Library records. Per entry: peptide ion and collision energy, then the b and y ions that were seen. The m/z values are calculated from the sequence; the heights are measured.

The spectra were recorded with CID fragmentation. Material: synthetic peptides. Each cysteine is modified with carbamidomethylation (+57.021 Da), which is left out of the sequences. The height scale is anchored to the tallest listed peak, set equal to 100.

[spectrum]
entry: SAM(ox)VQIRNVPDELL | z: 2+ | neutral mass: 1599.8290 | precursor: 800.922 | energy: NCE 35
#mass	Height	ion
245.186	1	y2
306.112	1	b3
374.229	1	y3
405.180	1	b4
458.737	1	b8++
478.264	1	y8++
489.255	1	y4
508.271	1	b9++
533.239	2	b5
556.798	1	b10++
586.308	62	y5
614.311	1	b11++
646.323	5	b6
648.370	1	y11++
678.832	30	b12++
685.377	6	y6
721.887	12	y12++
735.375	63	b13++
757.406	1	y13++
802.424	1	b7
916.467	2	b8
955.521	10	y8
1015.535	100	b9
1068.605	5	y9
1112.588	1	b10
1196.663	2	y10
1227.615	2	b11
1295.732	1	y11
1356.658	2	b12
1442.767	1	y12
1469.742	1	b13

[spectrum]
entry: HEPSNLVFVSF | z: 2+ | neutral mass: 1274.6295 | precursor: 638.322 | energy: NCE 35
#mass	Height	ion
253.118	31	y2
267.109	1	b2
283.122	1	b5++
339.664	1	b6++
352.187	7	y3
364.162	1	b3
389.198	4	b7++
451.194	2	b4
462.732	26	b8++
499.255	34	y4
512.267	69	b9++
555.783	100	b10++
565.237	4	b5
598.324	5	y5
678.321	6	b6
711.408	1	y6
777.389	41	b7
825.451	1	y7
924.457	24	b8
1009.535	1	y9
1023.526	56	b9
1110.558	6	b10
1138.578	1	y10

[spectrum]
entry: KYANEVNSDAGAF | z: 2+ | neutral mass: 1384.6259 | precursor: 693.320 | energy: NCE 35
#mass	Height	ion
237.123	3	y2
292.166	3	b2
294.145	5	y3
363.203	3	b3
365.182	4	y4
410.203	1	b7++
477.246	3	b4
480.209	4	y5
546.751	3	b10++
567.241	13	y6
575.262	14	b11++
606.288	13	b5
610.781	100	b12++
681.284	21	y7
705.357	26	b6
780.352	7	y8
819.400	11	b7
906.432	7	b8
909.395	4	y9
1021.458	14	b9
1023.438	3	y10
1092.496	40	b10
1094.475	5	y11
1149.517	15	b11
1220.554	13	b12

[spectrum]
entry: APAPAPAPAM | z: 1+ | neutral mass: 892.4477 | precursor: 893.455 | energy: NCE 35
#mass	Height	ion
318.148	30	y3
337.187	24	b4
389.185	2	y4
408.224	27	b5
486.238	71	y5
505.277	10	b6
557.275	5	y6
576.314	55	b7
654.328	100	y7
673.367	2	b8
725.365	27	y8
744.404	28	b9
822.418	7	y9

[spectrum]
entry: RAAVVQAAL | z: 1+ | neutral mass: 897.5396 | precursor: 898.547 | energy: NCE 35
#mass	Height	ion
274.176	1	y3
299.183	10	b3
398.251	15	b4
402.235	3	y4
497.319	32	b5
501.303	2	y5
600.372	1	y6
625.378	39	b6
671.409	2	y7
696.415	47	b7
742.446	2	y8
767.452	100	b8

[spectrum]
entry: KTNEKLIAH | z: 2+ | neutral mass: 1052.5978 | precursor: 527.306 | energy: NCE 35
#mass	Height	ion
156.077	69	y1
227.114	14	y2
227.145	14	y4++
230.150	4	b2
237.121	3	b4++
291.192	2	y5++
301.169	4	b5++
340.198	22	y3
344.193	8	b3
414.253	34	b7++
453.282	12	y4
463.259	31	y8++
473.235	18	b4
581.377	7	y5
601.330	18	b5
710.420	12	y6
714.414	5	b6
824.462	7	y7
827.499	15	b7
898.536	100	b8
925.510	2	y8

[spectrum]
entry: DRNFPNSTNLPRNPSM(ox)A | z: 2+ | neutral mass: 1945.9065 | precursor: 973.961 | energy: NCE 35
#mass	Height	ion
272.135	1	b2
324.122	1	y3
386.178	2	b3
421.175	3	y4
451.232	1	y8++
508.253	1	y9++
533.247	2	b4
535.218	2	y5
580.278	1	b10++
602.293	1	y11++
630.299	1	b5
659.314	1	y12++
691.319	4	y6
706.855	11	b12++
744.342	3	b6
763.877	22	b13++
781.375	1	y14++
788.372	13	y7
812.403	2	b14++
831.374	3	b7
838.396	3	y15++
855.919	5	b15++
901.456	6	y8
916.447	100	y16++
929.437	24	b16++
1015.499	2	y9
1046.465	5	b9
1116.547	2	y10
1159.549	15	b10
1203.579	2	y11
1256.602	1	b11
1317.622	1	y12
1412.703	1	b12
1414.674	6	y13
1526.746	1	b13
1561.743	2	y14
1623.799	1	b14
1675.786	2	y15
1831.887	1	y16

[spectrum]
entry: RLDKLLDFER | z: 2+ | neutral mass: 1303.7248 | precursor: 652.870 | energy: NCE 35
#mass	Height	ion
270.192	6	b2
304.162	1	y2
340.174	1	y5++
370.245	1	b6++
385.219	47	b3
427.758	1	b7++
451.230	100	y3
460.764	1	y7++
501.293	2	b8++
513.314	3	b4
518.277	1	y8++
565.814	1	b9++
566.257	7	y4
574.819	2	y9++
626.398	2	b5
679.341	3	y5
739.482	5	b6
792.425	5	y6
854.509	96	b7
920.520	61	y7
1001.578	2	b8
1035.547	6	y8
1130.620	20	b9
1148.631	8	y9

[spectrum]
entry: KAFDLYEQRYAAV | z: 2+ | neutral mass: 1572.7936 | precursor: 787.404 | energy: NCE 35
#mass	Height	ion
260.160	1	y3
347.208	4	b3
354.195	1	y6++
423.224	1	y4
434.216	1	b7++
462.235	23	b4
498.245	1	b8++
575.319	11	b5
576.296	11	b9++
579.325	12	y5
614.304	1	y10++
657.828	18	b10++
693.346	74	b11++
707.383	27	y6
723.357	2	y12++
728.865	100	b12++
738.382	29	b6
836.426	24	y7
867.425	16	b7
995.483	8	b8
999.489	43	y8
1112.573	45	y9
1151.584	6	b9
1227.600	14	y10
1314.648	1	b10
1374.669	15	y11
1385.685	1	b11
1445.706	14	y12
1456.722	1	b12